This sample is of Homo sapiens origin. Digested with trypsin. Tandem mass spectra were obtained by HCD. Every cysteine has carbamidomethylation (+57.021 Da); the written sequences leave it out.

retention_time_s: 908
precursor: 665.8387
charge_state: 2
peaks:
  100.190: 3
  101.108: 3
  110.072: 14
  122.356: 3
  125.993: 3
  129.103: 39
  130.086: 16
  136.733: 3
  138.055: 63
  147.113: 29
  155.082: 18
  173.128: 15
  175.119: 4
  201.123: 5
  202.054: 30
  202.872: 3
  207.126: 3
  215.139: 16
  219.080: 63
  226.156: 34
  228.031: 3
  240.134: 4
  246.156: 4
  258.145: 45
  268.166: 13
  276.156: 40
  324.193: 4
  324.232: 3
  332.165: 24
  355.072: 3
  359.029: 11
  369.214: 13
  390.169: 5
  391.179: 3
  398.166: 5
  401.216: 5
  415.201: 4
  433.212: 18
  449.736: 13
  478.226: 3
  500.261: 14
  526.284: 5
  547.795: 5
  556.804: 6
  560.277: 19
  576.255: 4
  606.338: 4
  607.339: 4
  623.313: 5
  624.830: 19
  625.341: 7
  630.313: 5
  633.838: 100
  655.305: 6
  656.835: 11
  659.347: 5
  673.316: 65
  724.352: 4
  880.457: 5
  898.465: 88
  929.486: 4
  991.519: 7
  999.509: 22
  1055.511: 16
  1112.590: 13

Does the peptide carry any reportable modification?
Yes; oxidation on M2.

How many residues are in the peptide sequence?
Its length is 13 residues.

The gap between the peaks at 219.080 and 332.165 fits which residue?
Gap: 113.085 | Match: leucine or isoleucine (L/I) | Residue mass: 113.084

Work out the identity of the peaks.
147.113 [y1] | 276.156 [y2] | 391.179 [y3] | 576.255 [y6] | 673.316 [y7] | 401.216 [y8 2+] | 898.465 [y9] | 449.736 [y9 2+] | 999.509 [y10] | 500.261 [y10 2+] | 1112.590 [y11] | 556.804 [y11 2+] | 630.313 [y12 2+] | 219.080 [b2] | 332.165 [b3] | 433.212 [b4] | 1055.511 [b11] | 129.103 [y1-H2O] | 130.086 [y1-NH3] | 258.145 [y2-H2O] | 655.305 [y7-H2O] | 880.457 [y9-H2O] | 547.795 [y11-H2O 2+] | 155.082 [b2-CH4SO] | 268.166 [b3-CH4SO] | 369.214 [b4-CH4SO] | 415.201 [b4-H2O] | 991.519 [b11-CH4SO] | 633.838 [precursor-CH4SO 2+] | 656.835 [precursor-H2O 2+] | 215.139 [int. LT] | 226.156 [int. PK] | 398.166 [int. PAGGD] | 101.108 [immonium K]

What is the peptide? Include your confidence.
1. AM(+15.99)LTPKPAGGDEK (0.99)

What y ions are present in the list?
y1, y2, y3, y6, y7, y8, y9, y10, y11 and y12.

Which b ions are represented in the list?
b2, b3, b4 and b11.

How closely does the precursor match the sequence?
Calculation gives m/z 665.8372, hence an error of +2.2 ppm.

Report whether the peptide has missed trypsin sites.
Zero.